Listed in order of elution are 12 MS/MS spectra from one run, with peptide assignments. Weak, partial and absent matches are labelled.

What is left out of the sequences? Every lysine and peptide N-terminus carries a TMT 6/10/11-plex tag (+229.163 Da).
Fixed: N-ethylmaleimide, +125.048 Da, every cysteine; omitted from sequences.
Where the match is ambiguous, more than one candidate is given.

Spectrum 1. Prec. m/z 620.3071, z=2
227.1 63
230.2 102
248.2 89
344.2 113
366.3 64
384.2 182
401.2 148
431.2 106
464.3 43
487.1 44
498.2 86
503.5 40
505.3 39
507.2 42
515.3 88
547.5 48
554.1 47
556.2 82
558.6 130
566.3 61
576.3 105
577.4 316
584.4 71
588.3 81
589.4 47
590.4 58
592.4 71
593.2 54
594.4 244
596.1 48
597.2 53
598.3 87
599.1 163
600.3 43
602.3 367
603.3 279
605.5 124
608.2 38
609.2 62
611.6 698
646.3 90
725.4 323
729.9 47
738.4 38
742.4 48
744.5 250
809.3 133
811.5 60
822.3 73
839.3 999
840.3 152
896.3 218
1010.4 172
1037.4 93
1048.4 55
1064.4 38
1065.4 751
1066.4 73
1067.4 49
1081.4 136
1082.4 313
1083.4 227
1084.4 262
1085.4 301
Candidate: NSYMNPER
Est. probability: 0.99
Ion assignments:
- 839.3: b5+
- 1065.4: b7+
- 611.6: parent-H2O++
- 725.4: b4+
- 594.4: b3+
- 896.3: y7+
- 384.2: y3-NH3+
- 840.3: b5+ isotope
- 401.2: y3+
- 809.3: y6+
- 344.2: b1+
- 431.2: b2+
- 576.3: b3-H2O+
- 1037.4: a7+
- 646.3: y5+
- 515.3: y4+
- 498.2: y4-NH3+
- 1066.4: b7+ isotope
- 822.3: b5-NH3+
- 566.3: a3+
- 811.5: a5+
- 1048.4: b7-NH3+

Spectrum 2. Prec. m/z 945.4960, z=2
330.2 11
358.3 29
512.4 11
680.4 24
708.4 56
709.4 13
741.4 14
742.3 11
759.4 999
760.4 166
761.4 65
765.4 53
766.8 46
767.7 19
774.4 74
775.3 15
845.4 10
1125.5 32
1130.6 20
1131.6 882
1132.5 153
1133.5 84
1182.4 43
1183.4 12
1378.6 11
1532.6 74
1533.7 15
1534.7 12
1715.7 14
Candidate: GAPGPVGPPGDPGLMGER
Est. probability: 0.90
Ion assignments:
- 759.4: y7+
- 1131.6: b11+
- 760.4: y7+ isotope
- 1132.5: b11+ isotope
- 1532.6: y16+
- 708.4: b6+
- 765.4: b7+
- 766.8: y16++
- 1182.4: y12+
- 1125.5: y11+
- 358.3: b2+
- 680.4: a6+
- 1533.7: y16+ isotope
- 1715.7: b17+
- 709.4: b6+ isotope
- 1183.4: y12+ isotope
- 330.2: a2+

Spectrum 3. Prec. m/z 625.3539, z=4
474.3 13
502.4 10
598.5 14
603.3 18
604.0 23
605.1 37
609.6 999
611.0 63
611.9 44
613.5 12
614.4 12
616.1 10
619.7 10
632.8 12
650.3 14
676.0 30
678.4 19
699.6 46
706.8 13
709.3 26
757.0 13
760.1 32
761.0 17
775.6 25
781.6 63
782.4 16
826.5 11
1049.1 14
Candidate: KLFGYRPLVTM(+15.99)DEAVER
Est. probability: 0.70
Alternatives: QPVGVAAIITPWNFPSAMITR, probability 0.05; anything else, probability 0.25
More than one sequence is compatible with the scan.
Ion assignments under the best match:
- 699.6: b14+++
- 676.0: b13+++
- 775.6: b16+++

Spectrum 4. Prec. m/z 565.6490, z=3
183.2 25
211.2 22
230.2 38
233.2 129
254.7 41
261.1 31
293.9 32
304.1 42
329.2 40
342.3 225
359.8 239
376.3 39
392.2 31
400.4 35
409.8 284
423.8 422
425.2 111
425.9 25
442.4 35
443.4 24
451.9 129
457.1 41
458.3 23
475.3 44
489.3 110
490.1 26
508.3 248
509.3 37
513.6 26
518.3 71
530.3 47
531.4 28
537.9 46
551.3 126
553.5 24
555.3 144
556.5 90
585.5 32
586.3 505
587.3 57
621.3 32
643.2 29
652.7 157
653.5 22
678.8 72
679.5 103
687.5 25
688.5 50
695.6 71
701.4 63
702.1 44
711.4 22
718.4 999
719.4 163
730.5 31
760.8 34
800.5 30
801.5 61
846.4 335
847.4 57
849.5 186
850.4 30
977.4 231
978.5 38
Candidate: DLQPYMPLPHVR
Est. probability: 0.99
Ion assignments:
- 718.4: y6+
- 586.3: b3+
- 423.8: b5++
- 846.4: b5+
- 508.3: y4+
- 359.8: y6++
- 977.4: b6+
- 342.3: b4++
- 849.5: y7+
- 719.4: y6+ isotope
- 555.3: y9++
- 425.2: y7++
- 489.3: b6++
- 847.4: b5+ isotope
- 587.3: b3+ isotope
- 537.9: b7++
- 978.5: b6+ isotope
- 509.3: y4+ isotope
- 760.8: b11++
- 621.3: y5+
- 850.4: y7+ isotope
- 711.4: b10++

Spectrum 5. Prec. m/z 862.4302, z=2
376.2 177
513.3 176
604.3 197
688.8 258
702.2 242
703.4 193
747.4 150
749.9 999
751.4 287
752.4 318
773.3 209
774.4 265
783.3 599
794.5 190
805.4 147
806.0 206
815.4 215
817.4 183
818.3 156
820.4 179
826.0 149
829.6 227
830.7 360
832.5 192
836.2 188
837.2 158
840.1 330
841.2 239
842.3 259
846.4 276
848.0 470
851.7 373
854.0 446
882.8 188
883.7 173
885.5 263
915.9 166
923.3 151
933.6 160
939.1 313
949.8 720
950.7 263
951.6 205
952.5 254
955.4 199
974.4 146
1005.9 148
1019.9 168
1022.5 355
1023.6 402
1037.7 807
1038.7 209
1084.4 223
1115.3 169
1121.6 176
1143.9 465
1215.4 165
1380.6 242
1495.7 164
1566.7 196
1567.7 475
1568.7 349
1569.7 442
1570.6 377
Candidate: DCEASIFCK
Est. probability: 0.90
Ion assignments:
- 1022.5: y6+
- 751.4: y3+
- 842.3: b5-H2O+
- 702.2: b3+
- 773.3: b4+
- 955.4: b6-H2O+
- 604.3: y2+
- 376.2: y1+
- 933.6: y5-H2O+

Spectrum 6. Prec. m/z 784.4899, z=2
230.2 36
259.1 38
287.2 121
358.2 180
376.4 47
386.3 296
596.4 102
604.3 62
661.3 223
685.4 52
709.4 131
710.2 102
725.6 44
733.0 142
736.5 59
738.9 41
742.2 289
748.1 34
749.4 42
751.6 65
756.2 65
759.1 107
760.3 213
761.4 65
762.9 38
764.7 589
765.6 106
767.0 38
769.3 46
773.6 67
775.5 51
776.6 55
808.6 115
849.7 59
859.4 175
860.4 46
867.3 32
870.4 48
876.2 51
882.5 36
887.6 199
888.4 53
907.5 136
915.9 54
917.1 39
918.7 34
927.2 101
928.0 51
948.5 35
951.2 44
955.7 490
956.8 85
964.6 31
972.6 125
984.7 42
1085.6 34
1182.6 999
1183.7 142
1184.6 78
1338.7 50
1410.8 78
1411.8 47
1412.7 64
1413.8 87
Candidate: GVPIIVVGCK
Est. probability: 0.99
Ion assignments:
- 1182.6: y8+
- 386.3: b2+
- 661.3: y3+
- 760.3: y4+
- 358.2: a2+ or y1-H2O+
- 859.4: y5+
- 1183.7: y8+ isotope
- 907.5: b7+
- 709.4: b5+
- 972.6: y6+
- 287.2: b1+
- 808.6: b6+
- 596.4: b4+
- 761.4: y4+ isotope
- 604.3: y2+
- 775.5: parent-H2O++
- 376.4: y1+
- 860.4: y5+ isotope
- 259.1: a1+
- 1085.6: y7+
- 964.6: b8+

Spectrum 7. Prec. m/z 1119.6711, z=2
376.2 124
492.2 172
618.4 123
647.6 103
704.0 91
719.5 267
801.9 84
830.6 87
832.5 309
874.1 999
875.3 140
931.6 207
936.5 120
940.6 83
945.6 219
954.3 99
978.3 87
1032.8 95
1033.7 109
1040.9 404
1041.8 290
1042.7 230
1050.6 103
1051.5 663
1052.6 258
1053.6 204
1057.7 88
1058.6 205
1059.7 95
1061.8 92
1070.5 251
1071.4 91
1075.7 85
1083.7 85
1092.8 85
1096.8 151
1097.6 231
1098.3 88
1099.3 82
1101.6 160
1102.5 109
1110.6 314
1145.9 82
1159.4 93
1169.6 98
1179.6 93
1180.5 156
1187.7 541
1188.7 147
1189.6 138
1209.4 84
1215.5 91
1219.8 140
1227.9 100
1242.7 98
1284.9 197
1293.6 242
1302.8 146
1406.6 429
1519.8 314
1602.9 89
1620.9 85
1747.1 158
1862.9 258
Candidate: FDSKDEILLTLEK
Est. probability: 0.99
Ion assignments:
- 874.1: y11++
- 1051.5: b5+
- 1187.7: y8+
- 1406.6: b8+
- 1110.6: parent-H2O++
- 1519.8: b9+
- 832.5: y5+
- 719.5: y4+
- 1862.9: b12+
- 1052.6: b5+ isotope
- 1293.6: b7+
- 945.6: y6+
- 931.6: y12++
- 1058.6: y7+
- 492.2: b2+
- 1747.1: y11+
- 1180.5: b6+
- 1188.7: y8+ isotope
- 1302.8: y9+
- 376.2: y1+
- 618.4: y3+
- 936.5: b4+
- 1169.6: y8-H2O+
- 1059.7: y7+ isotope
- 704.0: b8++
- 1602.9: b10-H2O+
- 830.6: y10++
- 1620.9: b10+

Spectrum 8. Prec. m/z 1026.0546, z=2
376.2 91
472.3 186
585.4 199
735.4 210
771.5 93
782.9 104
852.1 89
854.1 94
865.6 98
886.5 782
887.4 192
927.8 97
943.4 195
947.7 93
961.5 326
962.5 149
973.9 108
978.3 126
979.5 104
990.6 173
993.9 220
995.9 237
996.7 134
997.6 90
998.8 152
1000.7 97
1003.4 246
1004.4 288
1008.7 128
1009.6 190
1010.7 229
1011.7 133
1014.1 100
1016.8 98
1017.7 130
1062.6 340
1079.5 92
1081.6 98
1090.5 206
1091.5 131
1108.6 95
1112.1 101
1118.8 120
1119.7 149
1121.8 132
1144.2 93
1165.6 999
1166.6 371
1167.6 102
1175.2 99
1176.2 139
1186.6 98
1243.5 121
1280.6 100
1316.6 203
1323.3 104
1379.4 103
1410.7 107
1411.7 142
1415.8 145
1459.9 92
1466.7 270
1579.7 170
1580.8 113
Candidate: LEIWDGFPEVGPHIGR
Est. probability: 0.99
Ion assignments:
- 1165.6: y11+
- 886.5: b5+
- 1166.6: y11+ isotope
- 1062.6: a7+
- 961.5: y9+
- 1466.7: y13+
- 735.4: y7+
- 1090.5: b7+
- 1316.6: b9+
- 585.4: b3+
- 943.4: b6+
- 887.4: b5+ isotope
- 472.3: b2+
- 1579.7: y14+
- 962.5: y9+ isotope
- 1415.8: b10+
- 1580.8: y14+ isotope
- 1280.6: y12+
- 1108.6: y10+
- 854.1: b13++
- 771.5: b4+

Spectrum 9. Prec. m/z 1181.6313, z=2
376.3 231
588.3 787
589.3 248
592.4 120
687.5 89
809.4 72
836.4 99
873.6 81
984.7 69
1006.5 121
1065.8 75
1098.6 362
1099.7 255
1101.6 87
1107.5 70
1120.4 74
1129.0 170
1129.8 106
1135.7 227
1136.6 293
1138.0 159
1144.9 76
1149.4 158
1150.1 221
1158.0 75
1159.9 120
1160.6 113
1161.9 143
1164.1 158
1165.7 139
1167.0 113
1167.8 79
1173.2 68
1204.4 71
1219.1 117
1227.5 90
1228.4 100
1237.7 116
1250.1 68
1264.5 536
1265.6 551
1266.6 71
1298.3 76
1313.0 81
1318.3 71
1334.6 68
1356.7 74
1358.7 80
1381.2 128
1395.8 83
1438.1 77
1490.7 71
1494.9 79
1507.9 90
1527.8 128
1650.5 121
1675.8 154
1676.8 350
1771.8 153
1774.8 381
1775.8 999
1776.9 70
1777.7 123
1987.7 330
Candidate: AFGSPFGLEEPQWVPDK
Est. probability: 0.99
Ion assignments:
- 588.3: y3+
- 1264.5: b10+
- 1774.8: b14+
- 1098.6: y7+
- 1099.7: y7+ isotope
- 589.3: y3+ isotope
- 376.3: y1+
- 1675.8: b13+
- 1006.5: b8+
- 592.4: b4+
- 836.4: b6+
- 1227.5: y8+
- 687.5: y4+
- 873.6: y5+
- 1356.7: y9+
- 1107.5: a9+

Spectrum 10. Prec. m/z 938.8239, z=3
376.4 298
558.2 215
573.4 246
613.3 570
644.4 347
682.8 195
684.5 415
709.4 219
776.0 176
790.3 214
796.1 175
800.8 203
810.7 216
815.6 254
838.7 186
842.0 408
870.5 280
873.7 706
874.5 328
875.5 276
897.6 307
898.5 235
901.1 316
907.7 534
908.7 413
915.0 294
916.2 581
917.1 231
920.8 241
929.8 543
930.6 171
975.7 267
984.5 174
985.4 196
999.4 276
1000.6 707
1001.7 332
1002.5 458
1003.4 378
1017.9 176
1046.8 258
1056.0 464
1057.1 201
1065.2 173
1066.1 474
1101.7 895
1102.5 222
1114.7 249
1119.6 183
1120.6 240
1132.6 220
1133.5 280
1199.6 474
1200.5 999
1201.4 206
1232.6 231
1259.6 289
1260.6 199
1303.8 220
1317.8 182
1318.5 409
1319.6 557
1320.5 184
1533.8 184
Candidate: WSGSQQVEQPTGSVLWMAPEVIR
Est. probability: 0.90
Ion assignments:
- 1200.5: y22++
- 1101.7: b18++
- 1000.6: b16++
- 613.3: y5+
- 907.7: b15++
- 1066.1: b17++
- 1002.5: b7+
- 684.5: y6+
- 842.0: b14-H2O++ or y15++
- 1259.6: b9+
- 815.6: y7+
- 1114.7: y9+
- 1260.6: b9+ isotope
- 985.4: b7-NH3+
- 984.5: b7-H2O+ or y8-NH3+

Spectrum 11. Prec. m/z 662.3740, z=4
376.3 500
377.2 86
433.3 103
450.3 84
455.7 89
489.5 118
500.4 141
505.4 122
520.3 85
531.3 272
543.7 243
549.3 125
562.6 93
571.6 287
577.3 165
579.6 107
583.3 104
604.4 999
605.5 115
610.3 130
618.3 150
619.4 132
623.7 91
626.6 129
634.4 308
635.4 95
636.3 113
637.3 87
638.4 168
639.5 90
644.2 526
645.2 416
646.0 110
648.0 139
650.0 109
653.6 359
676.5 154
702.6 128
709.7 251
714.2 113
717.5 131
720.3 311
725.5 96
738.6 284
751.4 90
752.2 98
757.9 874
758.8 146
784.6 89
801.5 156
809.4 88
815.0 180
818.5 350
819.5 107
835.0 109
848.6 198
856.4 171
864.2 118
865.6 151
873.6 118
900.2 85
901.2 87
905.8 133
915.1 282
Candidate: CAELEEELKTVTNNLK
Est. probability: 0.99
Ion assignments:
- 376.3: y1+
- 818.5: y5+
- 915.1: b11++
- 815.0: b9++
- 717.5: y4+
- 489.5: y2+
- 636.3: b8++
- 819.5: y5+ isotope
- 377.2: y1+ isotope

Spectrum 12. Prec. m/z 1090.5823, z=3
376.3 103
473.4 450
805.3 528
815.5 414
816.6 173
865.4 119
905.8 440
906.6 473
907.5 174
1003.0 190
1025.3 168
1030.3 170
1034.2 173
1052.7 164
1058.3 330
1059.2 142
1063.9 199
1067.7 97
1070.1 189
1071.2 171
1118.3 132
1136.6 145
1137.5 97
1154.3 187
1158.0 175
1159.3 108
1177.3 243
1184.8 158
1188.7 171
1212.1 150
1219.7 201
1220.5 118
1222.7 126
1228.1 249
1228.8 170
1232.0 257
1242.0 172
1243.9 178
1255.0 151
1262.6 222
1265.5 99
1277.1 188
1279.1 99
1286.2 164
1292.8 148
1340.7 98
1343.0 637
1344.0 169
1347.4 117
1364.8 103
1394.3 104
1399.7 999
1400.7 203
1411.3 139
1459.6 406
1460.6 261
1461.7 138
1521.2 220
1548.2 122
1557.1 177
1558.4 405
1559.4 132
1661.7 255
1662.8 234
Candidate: ICEDSSELLDSDALNRPLNIMIPK
Est. probability: 0.99
Ion assignments:
- 1343.0: b21++
- 805.3: y12++
- 473.4: y2+
- 905.8: y14++
- 815.5: b4+
- 1459.6: b10+
- 1058.3: b16++
- 1460.6: b10+ isotope
- 1661.7: b12+
- 1228.1: y20++
- 1662.8: b12+ isotope
- 816.6: b4+ isotope
- 1184.8: y19++
- 1292.8: y9-H2O+
- 1136.6: y8-H2O+
- 1118.3: b7+
- 376.3: y1+
- 1067.7: y17-H2O++
- 1137.5: y8-H2O+ isotope

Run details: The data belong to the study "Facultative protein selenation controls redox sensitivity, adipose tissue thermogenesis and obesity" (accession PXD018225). Sample: Mus musculus. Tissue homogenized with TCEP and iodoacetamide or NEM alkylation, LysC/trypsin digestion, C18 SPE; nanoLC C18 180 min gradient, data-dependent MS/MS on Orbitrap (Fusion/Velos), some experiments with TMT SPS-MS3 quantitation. Enzyme used for proteolysis: trypsin. Spectra were acquired by CID fragmentation; the instrument was LTQ Orbitrap Velos. Fragments were measured at unit resolution, so match them within 0.5 m/z.